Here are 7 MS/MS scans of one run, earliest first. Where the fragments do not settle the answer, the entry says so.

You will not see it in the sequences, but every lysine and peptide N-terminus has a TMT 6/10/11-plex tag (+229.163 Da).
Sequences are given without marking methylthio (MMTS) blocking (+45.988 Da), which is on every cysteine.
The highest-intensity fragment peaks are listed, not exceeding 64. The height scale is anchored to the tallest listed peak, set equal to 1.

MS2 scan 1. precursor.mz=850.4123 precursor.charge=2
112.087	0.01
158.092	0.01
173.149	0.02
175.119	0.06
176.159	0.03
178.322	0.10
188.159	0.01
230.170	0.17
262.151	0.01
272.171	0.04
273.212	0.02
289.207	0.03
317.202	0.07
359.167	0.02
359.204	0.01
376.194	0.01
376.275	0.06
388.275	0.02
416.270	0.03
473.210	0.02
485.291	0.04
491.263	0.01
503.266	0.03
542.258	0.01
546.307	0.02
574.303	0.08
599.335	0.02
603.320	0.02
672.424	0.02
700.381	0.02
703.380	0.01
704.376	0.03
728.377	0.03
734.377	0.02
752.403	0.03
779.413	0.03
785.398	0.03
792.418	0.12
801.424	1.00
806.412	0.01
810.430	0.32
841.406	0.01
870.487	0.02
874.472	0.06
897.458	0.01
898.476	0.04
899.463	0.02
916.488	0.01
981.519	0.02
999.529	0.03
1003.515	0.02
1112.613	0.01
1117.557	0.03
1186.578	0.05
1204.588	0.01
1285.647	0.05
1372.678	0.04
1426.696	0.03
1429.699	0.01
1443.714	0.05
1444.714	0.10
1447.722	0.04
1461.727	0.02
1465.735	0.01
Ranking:
  SVS(ph)NEGLTLNNSR | 99%
Chemical formula: C63[13C]4H116N20[15N]O28P; Error: -2.4 ppm; Matched intensity: 57%; Residues whose order the peaks leave open: G6-T8, L9-N10
Ions assigned:
| m/z | ion |
|---|---|
| 112.087 | imm. R-NH3 |
| 158.092 | y1-NH3+ |
| 175.119 | y1+ |
| 230.170 | cleaved tag |
| 262.151 | y2+ |
| 289.207 | a1+ |
| 317.202 | b1+ |
| 359.167 | y3-NH3+ |
| 376.194 | y3+ |
| 388.275 | a2+ |
| 416.270 | b2+ |
| 473.210 | y4-NH3+ |
| 485.291 | b3-H3PO4+ |
| 599.335 | b4-H3PO4+ |
| 603.320 | y5+ |
| 728.377 | b5-H3PO4+ |
| 785.398 | b6-H3PO4+ |
| 801.424 | prec-H3PO4++ |
| 841.406 | prec-H2O++ |
| 874.472 | y8+ |
| 898.476 | b7-H3PO4+ |
| 999.529 | b8-H3PO4+ |
| 1003.515 | y9+ |
| 1112.613 | b9-H3PO4+ |
| 1117.557 | y10+ |
| 1186.578 | y11-H3PO4+ |
| 1285.647 | y12-H3PO4+ |

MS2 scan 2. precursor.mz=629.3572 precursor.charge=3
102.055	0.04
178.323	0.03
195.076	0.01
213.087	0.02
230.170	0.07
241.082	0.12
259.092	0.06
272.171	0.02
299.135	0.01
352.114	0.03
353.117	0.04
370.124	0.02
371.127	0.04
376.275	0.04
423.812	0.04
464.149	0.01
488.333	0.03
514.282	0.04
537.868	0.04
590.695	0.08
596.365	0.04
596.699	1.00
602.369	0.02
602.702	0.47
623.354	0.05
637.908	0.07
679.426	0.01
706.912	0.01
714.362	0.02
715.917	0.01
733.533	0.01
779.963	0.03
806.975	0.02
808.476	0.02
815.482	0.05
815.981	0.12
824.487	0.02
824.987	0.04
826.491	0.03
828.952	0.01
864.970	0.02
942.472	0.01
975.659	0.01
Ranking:
  GSGT(ph)AEVELKK | 85%
  GS(ph)GTAEVELKK | 10%
The site of the modification is ambiguous.
Chemical formula: C71[13C]12H144N16[15N]3O27P; Error: -1.7 ppm; Matched intensity: 52%; Residues whose order the peaks leave open: G1-T4, A5-E6
Ions assigned for the first candidate:
| m/z | ion |
|---|---|
| 102.055 | imm. E |
| 230.170 | cleaved tag |
| 376.275 | y1+ |
| 423.812 | y3++ |
| 488.333 | y4++ |
| 514.282 | b4-H3PO4+ |
| 537.868 | y5++ |
| 596.699 | prec-H3PO4+++ |
| 623.354 | prec-H2O+++ |
| 637.908 | y7++ |
| 679.426 | y8-H3PO4++ |
| 706.912 | b10-H3PO4++ |
| 714.362 | b6-H3PO4+ |
| 733.533 | y2+ |
| 942.472 | b8-H3PO4+ |
| 975.659 | y4+ |

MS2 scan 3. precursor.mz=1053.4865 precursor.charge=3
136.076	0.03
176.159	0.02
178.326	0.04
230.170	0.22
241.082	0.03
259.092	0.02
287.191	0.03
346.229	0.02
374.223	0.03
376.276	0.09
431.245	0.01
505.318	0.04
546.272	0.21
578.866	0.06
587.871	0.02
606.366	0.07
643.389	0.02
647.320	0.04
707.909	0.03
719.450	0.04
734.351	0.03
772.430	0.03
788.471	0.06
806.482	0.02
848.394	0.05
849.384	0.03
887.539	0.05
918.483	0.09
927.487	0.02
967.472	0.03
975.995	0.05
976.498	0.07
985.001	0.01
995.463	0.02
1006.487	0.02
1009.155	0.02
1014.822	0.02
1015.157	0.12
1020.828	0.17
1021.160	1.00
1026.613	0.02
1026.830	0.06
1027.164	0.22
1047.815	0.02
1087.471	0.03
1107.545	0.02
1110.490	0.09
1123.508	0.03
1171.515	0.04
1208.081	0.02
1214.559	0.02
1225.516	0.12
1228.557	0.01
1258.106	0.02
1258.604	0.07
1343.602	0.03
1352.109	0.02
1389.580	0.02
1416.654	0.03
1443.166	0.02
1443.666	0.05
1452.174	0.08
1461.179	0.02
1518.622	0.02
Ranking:
  GSGDTSNFDDYEEEEIRVS(ph)ITEK | 99%
Chemical formula: C125[13C]8H207N30[15N]2O54P; Error: -0.2 ppm; Matched intensity: 48%; Residues whose order the peaks leave open: Y11-R17, V18-S19
Ions assigned:
| m/z | ion |
|---|---|
| 136.076 | imm. Y |
| 230.170 | cleaved tag |
| 241.082 | int(EE-H2O) |
| 259.092 | int(EE) |
| 287.191 | b1+ |
| 346.229 | a2+ |
| 374.223 | b2+ |
| 376.276 | y1+ |
| 431.245 | b3+ |
| 505.318 | y2+ |
| 546.272 | b4+ |
| 578.866 | y8-H3PO4++ |
| 606.366 | y3+ |
| 643.389 | y9-H3PO4++ |
| 647.320 | b5+ |
| 707.909 | y10-H3PO4++ |
| 719.450 | y4+ |
| 734.351 | b6+ |
| 772.430 | y11-H3PO4++ |
| 788.471 | y5-H3PO4+ |
| 848.394 | b7+ |
| 887.539 | y6-H3PO4+ |
| 918.483 | y13-H3PO4++ |
| 967.472 | y13++ |
| 975.995 | y14-H3PO4++ |
| 976.498 | y14-H3PO4++ isotope |
| 995.463 | b8+ |
| 1020.828 | prec-H3PO4+++ |
| 1047.815 | prec-NH3+++ |
| 1087.471 | b17++ |
| 1110.490 | b9+ |
| 1171.515 | b19-H3PO4++ |
| 1225.516 | b10+ |
| 1258.106 | y19-H3PO4++ |

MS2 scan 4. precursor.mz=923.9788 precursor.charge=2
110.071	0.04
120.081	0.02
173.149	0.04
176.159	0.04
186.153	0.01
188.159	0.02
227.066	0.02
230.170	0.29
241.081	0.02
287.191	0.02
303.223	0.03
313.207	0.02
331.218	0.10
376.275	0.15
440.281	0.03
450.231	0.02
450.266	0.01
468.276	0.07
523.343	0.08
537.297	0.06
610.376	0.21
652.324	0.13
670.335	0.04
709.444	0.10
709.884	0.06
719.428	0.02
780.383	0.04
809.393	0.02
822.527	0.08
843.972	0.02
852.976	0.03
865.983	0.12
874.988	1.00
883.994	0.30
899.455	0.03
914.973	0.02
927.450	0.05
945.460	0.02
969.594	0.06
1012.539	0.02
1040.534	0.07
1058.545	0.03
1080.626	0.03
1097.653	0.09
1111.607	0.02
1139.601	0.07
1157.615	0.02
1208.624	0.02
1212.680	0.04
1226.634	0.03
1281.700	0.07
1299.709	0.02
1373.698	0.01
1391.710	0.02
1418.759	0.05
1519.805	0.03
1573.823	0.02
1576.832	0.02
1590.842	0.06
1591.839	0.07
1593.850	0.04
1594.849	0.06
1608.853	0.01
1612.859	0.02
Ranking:
  THS(ph)DQFLVSFK | 99%
Chemical formula: C76[13C]8H130N17[15N]2O25P; Error: -0.1 ppm; Matched intensity: 71%; Residues whose order the peaks leave open: none
Ions assigned:
| m/z | ion |
|---|---|
| 110.071 | imm. H |
| 120.081 | imm. F |
| 230.170 | cleaved tag |
| 303.223 | a1+ |
| 331.218 | b1+ |
| 376.275 | y1+ |
| 440.281 | a2+ |
| 450.266 | b2-H2O+ |
| 468.276 | b2+ |
| 523.343 | y2+ |
| 537.297 | b3-H3PO4+ |
| 610.376 | y3+ |
| 652.324 | b4-H3PO4+ |
| 709.444 | y4+ |
| 709.884 | y10-H3PO4++ |
| 780.383 | b5-H3PO4+ |
| 822.527 | y5+ |
| 874.988 | prec-H3PO4++ |
| 914.973 | prec-H2O++ |
| 927.450 | b6-H3PO4+ |
| 969.594 | y6+ |
| 1040.534 | b7-H3PO4+ |
| 1080.626 | y7-NH3+ |
| 1097.653 | y7+ |
| 1139.601 | b8-H3PO4+ |
| 1212.680 | y8+ |
| 1226.634 | b9-H3PO4+ |
| 1281.700 | y9-H3PO4+ |
| 1373.698 | b10-H3PO4+ |
| 1418.759 | y10-H3PO4+ |

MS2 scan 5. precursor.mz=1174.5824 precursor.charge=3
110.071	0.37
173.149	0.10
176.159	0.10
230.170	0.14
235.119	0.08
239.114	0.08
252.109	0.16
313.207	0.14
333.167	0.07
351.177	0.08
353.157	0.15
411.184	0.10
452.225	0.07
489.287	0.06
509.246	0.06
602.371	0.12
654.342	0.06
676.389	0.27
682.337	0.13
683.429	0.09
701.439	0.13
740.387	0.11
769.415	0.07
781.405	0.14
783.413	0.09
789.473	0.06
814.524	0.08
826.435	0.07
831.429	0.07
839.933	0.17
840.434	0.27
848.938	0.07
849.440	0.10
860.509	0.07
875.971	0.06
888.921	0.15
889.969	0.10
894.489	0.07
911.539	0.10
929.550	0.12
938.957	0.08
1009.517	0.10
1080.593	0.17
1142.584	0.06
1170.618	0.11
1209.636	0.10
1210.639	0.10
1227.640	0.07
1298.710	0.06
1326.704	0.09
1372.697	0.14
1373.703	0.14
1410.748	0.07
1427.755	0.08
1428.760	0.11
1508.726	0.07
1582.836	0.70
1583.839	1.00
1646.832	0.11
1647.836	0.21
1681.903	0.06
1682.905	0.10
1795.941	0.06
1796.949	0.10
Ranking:
  T(ph)TGIVLDSGDGVTHNVPIYEGYALPHAIM(ox)R | 85%
  none of these | 15%
Chemical formula: C150[13C]4H243N39[15N]O50PS; Error: -0.3 ppm; Matched intensity: 74%; Residues whose order the peaks leave open: T2-I4, S8-N15, P17-L24, P25-H26, A27-R30
Ions assigned:
| m/z | ion |
|---|---|
| 110.071 | imm. H |
| 230.170 | cleaved tag |
| 351.177 | int(HNV) |
| 353.157 | int(THN) |
| 411.184 | b1+ |
| 452.225 | int(VTHN) |
| 654.342 | a4+ |
| 676.389 | y6-CH4SO+ |
| 682.337 | b4+ |
| 683.429 | b5-H3PO4+ |
| 740.387 | y6+ |
| 781.405 | b5+ |
| 789.473 | y7-CH4SO+ |
| 839.933 | b15-H3PO4++ |
| 840.434 | b15-H3PO4++ isotope |
| 860.509 | y8-CH4SO+ |
| 888.921 | b15++ |
| 894.489 | b6+ |
| 911.539 | b7-H3PO4+ |
| 1009.517 | b7+ |
| 1080.593 | y10-CH4SO+ |
| 1170.618 | b10-H3PO4+ |
| 1209.636 | y11-CH4SO+ |
| 1210.639 | y11-CH4SO+ isotope |
| 1227.640 | b11-H3PO4+ |
| 1326.704 | b12-H3PO4+ |
| 1372.697 | y12-CH4SO+ |
| 1373.703 | y12-CH4SO+ isotope |
| 1427.755 | b13-H3PO4+ |
| 1428.760 | b13-H3PO4+ isotope |
| 1508.726 | b26++ |
| 1582.836 | y14-CH4SO+ |
| 1583.839 | y14-CH4SO+ isotope |
| 1646.832 | y14+ |
| 1647.836 | y14+ isotope |
| 1681.903 | y15-CH4SO+ |
| 1682.905 | y15-CH4SO+ isotope |
| 1795.941 | y16-CH4SO+ |
| 1796.949 | y16-CH4SO+ isotope |

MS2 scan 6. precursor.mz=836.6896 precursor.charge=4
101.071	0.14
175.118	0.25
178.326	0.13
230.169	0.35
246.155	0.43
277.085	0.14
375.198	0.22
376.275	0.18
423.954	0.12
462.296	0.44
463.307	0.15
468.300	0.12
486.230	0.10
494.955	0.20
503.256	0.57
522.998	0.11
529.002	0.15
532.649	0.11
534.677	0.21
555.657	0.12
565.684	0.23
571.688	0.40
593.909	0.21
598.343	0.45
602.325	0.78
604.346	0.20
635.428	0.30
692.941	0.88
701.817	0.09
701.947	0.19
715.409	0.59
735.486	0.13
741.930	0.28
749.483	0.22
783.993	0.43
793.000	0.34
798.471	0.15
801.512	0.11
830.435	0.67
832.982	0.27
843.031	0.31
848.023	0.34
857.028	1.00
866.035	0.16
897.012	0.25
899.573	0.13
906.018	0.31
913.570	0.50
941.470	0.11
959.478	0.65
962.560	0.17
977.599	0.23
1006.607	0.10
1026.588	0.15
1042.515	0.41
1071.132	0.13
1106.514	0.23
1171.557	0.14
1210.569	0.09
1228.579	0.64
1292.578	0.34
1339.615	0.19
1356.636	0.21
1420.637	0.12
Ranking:
  KKLET(ph)DISQIQGEM(ox)EDIVQEAR | 99%
Chemical formula: C131[13C]12H243N33[15N]3O50PS; Error: -1.7 ppm; Matched intensity: 72%; Residues whose order the peaks leave open: K1-E4, T5-D6, S8-Q9, G12-E13
Ions assigned:
| m/z | ion |
|---|---|
| 101.071 | imm. Q |
| 175.118 | y1+ |
| 230.169 | cleaved tag |
| 246.155 | y2+ |
| 277.085 | int(EM(ox)) |
| 375.198 | y3+ |
| 486.230 | y4-NH3+ |
| 494.955 | b6+++ |
| 503.256 | y4+ |
| 532.649 | b7+++ |
| 593.909 | b4++ |
| 602.325 | y5+ |
| 604.346 | b9+++ |
| 635.428 | b5-H3PO4++ |
| 692.941 | b6-H3PO4++ |
| 701.817 | y12-H2O++ |
| 715.409 | y6+ |
| 741.930 | b6++ |
| 749.483 | b7-H3PO4++ |
| 793.000 | b8-H3PO4++ |
| 798.471 | b7++ |
| 830.435 | y7+ |
| 832.982 | b8-H2O++ |
| 857.028 | b9-H3PO4++ |
| 897.012 | b9-H2O++ |
| 906.018 | b9++ |
| 913.570 | b10-H3PO4++ |
| 941.470 | y8-H2O+ |
| 959.478 | y8+ |
| 962.560 | b10++ |
| 977.599 | b11-H3PO4++ |
| 1026.588 | b11++ |
| 1042.515 | y9-CH4SO+ |
| 1106.514 | y9+ |
| 1171.557 | y10-CH4SO+ |
| 1228.579 | y11-CH4SO+ |
| 1292.578 | y11+ |
| 1356.636 | y12-CH4SO+ |
| 1420.637 | y12+ |

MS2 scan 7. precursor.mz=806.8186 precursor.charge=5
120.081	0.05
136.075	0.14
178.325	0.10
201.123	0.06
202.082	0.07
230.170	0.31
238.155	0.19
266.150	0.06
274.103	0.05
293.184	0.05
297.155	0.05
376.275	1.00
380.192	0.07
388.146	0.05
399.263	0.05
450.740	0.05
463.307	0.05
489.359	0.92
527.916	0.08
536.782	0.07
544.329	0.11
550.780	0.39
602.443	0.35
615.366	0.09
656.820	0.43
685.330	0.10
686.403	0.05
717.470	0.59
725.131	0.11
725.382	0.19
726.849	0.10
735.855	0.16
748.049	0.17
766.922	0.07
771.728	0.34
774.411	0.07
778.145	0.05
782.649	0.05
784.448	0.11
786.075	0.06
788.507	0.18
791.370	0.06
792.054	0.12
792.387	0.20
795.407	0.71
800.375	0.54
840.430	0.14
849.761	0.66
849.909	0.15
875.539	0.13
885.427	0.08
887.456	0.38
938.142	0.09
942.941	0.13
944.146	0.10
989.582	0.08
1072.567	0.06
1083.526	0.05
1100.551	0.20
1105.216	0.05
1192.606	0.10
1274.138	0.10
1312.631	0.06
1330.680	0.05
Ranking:
  QREEQAEPDGTEVADKAAYLTS(ph)LNSADLLK | 65%
  QREEQAEPDGTEVADKAAYLT(ph)SLNSADLLK | 30%
The site of the modification is ambiguous.
Ions assigned for the first candidate:
| m/z | ion |
|---|---|
| 136.075 | imm. Y |
| 202.082 | int(NS) |
| 230.170 | cleaved tag |
| 274.103 | int(DGT) |
| 376.275 | y1+ |
| 388.146 | int(NSAD) |
| 450.740 | b5++ |
| 489.359 | y2+ |
| 544.329 | int(ADK) |
| 550.780 | b7++ |
| 602.443 | y3+ |
| 615.366 | int(ADKA) |
| 656.820 | b9++ |
| 685.330 | b10++ |
| 717.470 | y4+ |
| 726.849 | b11-H2O++ |
| 735.855 | b11++ |
| 748.049 | b16+++ |
| 771.728 | b17+++ |
| 788.507 | y5+ |
| 791.370 | b12-H2O++ |
| 795.407 | b18+++ |
| 800.375 | b12++ |
| 849.761 | b19+++ |
| 849.909 | b13++ |
| 875.539 | y6+ |
| 885.427 | b14++ |
| 887.456 | b20+++ |
| 942.941 | b15++ |
| 989.582 | y7+ |
| 1083.526 | b7-NH3+ |
| 1100.551 | b7+ |
| 1192.606 | b18++ |
| 1274.138 | b19++ |
| 1312.631 | b9+ |
| 1330.680 | b20++ |

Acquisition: The sample was prepared from Mus musculus. Sample conditions: strain: C57BL/6J; material: quadriceps muscle; extract: TiO2 phosphopeptide enrichment (acetyl-lysine flow-through); sex: female; mixed groups: young, aged, aged + Corylin, pooled reference. The proteins were cleaved with trypsin. Instrument for these spectra: Orbitrap Fusion Lumos.